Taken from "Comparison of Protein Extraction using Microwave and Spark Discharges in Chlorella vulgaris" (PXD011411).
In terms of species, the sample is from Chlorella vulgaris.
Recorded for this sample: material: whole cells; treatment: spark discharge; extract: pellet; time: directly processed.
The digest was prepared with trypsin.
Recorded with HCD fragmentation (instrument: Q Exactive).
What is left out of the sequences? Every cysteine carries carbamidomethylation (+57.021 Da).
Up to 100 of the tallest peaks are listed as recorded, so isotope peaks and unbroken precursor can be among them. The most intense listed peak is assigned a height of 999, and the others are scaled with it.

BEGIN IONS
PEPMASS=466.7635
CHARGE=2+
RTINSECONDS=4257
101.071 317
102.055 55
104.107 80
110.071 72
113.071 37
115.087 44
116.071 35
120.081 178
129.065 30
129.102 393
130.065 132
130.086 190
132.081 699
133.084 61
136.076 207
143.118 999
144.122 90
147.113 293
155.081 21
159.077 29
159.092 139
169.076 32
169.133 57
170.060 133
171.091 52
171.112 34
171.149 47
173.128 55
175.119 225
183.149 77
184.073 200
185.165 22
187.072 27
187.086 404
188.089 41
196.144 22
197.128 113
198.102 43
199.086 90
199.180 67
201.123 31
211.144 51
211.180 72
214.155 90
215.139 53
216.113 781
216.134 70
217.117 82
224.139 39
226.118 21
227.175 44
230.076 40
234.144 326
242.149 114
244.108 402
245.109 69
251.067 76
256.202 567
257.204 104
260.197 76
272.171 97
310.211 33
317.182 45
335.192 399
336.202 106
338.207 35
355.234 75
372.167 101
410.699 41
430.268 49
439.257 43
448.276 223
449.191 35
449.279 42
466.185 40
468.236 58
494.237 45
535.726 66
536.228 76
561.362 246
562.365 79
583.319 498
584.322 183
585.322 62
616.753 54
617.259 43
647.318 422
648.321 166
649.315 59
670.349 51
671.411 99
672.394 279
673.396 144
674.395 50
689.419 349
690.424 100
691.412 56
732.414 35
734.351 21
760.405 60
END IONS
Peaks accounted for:
147.113  y1 +K
234.144  y2 +S
335.192  y3 +T
448.276  y4 +L
561.362  y5 +L
689.419  y6 +Q
244.108  b2 +GW
372.167  b3 +Q
129.102  y1-H2O
130.086  y1-NH3
216.134  y2-H2O
317.182  y3-H2O
430.268  y4-H2O
671.411  y6-H2O
672.394  y6-NH3
216.113  a2
355.234  internal QLL
101.071  immonium Q
159.092  immonium W
217.117  a2 M+1
245.109  b2 M+1
449.279  y4 M+1
562.365  y5 M+1
673.396  y6-NH3 M+1
674.395  y6-NH3 M+2
690.424  y6 M+1
Ranked matches:
1. GWQLLTSK	0.99
Mods: none | Molecular formula: C43H69N11O12 | Calculated monoisotopic mass: 931.5127 Da | Error: -0.3 ppm | Residues whose order the peaks leave open: G1-W2